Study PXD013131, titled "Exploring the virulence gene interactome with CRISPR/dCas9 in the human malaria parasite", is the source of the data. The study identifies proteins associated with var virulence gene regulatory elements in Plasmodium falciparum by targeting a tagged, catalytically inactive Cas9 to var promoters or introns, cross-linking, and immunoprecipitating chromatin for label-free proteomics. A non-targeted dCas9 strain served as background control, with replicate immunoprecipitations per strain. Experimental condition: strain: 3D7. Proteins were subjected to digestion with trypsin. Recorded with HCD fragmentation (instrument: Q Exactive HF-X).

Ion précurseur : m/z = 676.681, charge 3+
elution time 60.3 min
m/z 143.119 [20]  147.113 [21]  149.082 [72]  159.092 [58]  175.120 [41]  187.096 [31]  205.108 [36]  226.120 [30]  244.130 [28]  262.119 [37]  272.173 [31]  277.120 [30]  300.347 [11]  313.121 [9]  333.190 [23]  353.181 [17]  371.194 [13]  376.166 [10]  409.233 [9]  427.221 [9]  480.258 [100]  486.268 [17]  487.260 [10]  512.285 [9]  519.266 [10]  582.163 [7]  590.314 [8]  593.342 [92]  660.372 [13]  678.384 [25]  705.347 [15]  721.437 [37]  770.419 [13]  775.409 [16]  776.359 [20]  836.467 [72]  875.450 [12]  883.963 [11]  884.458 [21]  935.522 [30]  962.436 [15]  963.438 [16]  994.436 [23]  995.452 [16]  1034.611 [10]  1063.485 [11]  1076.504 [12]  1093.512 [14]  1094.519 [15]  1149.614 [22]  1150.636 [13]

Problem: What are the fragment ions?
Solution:
  175.120 y1 +R
  333.190 y3 +SA
  480.258 y4 +F
  593.342 y5 +I
  721.437 y6 +K
  836.467 y7 +D
  935.522 y8 +V
  1034.611 y9 +V
  1149.614 y10 +D
  883.963 y15 2+
  262.119 b2 +FN
  376.166 b3 +N
  994.436 b8
  1093.512 b9 +V
  875.450 y15-NH3 2+
  244.130 internal KD
  884.458 y15 2+ isotope
  1094.519 b9 isotope

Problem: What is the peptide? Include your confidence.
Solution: FNNNFNKDVVDKIFSAR
Probability: 99%

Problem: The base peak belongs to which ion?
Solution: Ion: y4. m/z: 480.258. Corresponds to the last 4 residues (FSAR), charge 1+.

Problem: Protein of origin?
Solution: Merozoite surface protein 1 (MSP1, Q8I0U8), residues 521 to 537.

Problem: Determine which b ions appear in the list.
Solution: b2, b3, b8 and b9.

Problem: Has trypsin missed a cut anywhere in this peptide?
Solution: Total missed: 2 (after K7 and K12).